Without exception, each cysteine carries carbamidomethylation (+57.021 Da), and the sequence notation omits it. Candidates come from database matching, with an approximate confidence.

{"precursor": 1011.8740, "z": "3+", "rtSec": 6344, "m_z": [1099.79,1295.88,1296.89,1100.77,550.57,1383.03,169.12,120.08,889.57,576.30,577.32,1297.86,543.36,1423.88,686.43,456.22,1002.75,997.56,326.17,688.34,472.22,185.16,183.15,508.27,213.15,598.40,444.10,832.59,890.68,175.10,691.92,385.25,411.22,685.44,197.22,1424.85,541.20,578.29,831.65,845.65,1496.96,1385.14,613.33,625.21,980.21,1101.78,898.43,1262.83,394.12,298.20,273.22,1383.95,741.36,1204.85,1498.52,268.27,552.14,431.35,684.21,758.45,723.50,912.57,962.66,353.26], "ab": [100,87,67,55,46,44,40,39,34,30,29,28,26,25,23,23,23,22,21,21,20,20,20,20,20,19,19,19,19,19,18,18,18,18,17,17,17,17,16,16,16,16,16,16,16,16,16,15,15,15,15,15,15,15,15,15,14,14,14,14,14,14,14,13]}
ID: LVASTAPASSFSGASGFLSPVPLGFSAAAPLR
Probability correct: 90%
Theoretical neutral mass: 3032.5971 Da | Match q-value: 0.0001 | Protein: 3-oxoacyl-[acyl-carrier-protein] reductase (TGME49_217740, A0A125YUN8) | Protein's organism: Toxoplasma gondii | Observed mass: 3032.600 Da
Assigned peaks: y1 (175.10) | y3 (385.25) | y4 (456.22) | y6 (598.40) | y7 (685.44) | y8 (832.59) | y9 (889.57) | y10 (1002.75) | y11 (1099.79) | y11++ (550.57) | y13 (1295.88) | y14 (1383.03) | y14++ (691.92) | b2 (213.15) | b5 (472.22) | b6 (543.36) | b4-H2O (353.26) | a2 (185.16) | immonium F (120.08) | y9 iso1 (890.68) | y11 iso1 (1100.77) | y13 iso1 (1296.89) | y14 iso1 (1383.95)

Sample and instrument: Sample source (organism): Toxoplasma gondii. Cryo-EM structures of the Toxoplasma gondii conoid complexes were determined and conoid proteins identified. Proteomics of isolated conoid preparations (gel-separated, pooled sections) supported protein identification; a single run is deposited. Protease: trypsin. Run on Orbitrap Eclipse. Fragment m/z values are accurate only to about 0.5.